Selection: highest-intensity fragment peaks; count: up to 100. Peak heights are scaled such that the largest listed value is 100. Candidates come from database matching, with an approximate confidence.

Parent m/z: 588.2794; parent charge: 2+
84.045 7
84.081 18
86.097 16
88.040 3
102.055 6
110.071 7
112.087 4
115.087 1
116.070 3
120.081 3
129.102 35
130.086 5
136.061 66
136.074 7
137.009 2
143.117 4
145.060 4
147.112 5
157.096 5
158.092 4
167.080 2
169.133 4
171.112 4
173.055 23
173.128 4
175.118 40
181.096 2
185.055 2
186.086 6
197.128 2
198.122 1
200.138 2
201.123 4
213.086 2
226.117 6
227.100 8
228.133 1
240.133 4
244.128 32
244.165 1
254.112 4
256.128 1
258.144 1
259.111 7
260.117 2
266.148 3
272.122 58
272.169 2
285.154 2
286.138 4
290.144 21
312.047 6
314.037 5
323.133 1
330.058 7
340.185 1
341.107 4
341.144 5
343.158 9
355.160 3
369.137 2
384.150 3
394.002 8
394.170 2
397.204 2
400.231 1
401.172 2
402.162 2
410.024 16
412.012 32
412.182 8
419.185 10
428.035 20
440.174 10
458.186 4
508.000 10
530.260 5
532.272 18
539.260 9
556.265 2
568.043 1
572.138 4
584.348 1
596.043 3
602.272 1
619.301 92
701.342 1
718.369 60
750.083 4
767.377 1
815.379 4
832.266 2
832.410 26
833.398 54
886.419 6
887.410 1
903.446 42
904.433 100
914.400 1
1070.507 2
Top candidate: DGVAN(+0.98)VSIEDR
Match confidence: 0.98
Mods: deamidation on N5 | Elemental formula: C47H78N14O21 | Calculated monoisotopic mass: 1174.5466 Da | Matched intensity: 61% | Bonds covered: 9 of 10 | Precursor neutral mass: 1174.544 Da
Peaks accounted for: 84.05 = E-18 immonium, 86.10 = L/I immonium, 88.04 = a(1), 102.06 = E immonium, 112.09 = R-17 immonium, 129.10 = int GV-28, 143.12 = int VA-28, 145.06 = a(2), 157.10 = int GV, 158.09 = y(1)-17, 171.11 = int VA, 173.06 = b(2), 173.13 = int SI-28, 175.12 = y(1), 201.12 = int SI, 228.13 = int GVA, 244.13 = a(3), 254.11 = b(3)-18, 272.12 = b(3), 286.14 = int VAN(+0.98), 290.14 = y(2), 343.16 = b(4), 401.17 = y(3)-18, 402.16 = y(3)-17, 419.19 = y(3), 440.17 = b(5)-18, 458.19 = b(5), 532.27 = y(4), 602.27 = y(5)-17, 619.30 = y(5), 701.34 = y(6)-17, 718.37 = y(6), 815.38 = y(7)-18, 833.40 = y(7), 886.42 = b(9), 887.41 = y(8)-17, 904.43 = y(8)

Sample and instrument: The study's record names Macaca mulatta and Rattus norvegicus. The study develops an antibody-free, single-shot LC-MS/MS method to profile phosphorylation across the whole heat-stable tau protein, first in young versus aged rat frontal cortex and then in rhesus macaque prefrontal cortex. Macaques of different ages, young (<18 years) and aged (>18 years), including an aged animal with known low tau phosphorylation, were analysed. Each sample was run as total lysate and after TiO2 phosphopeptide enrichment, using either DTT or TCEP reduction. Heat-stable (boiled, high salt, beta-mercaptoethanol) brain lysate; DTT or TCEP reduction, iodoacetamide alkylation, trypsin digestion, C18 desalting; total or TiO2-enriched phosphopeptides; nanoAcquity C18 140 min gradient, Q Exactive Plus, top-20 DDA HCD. Protease: trypsin.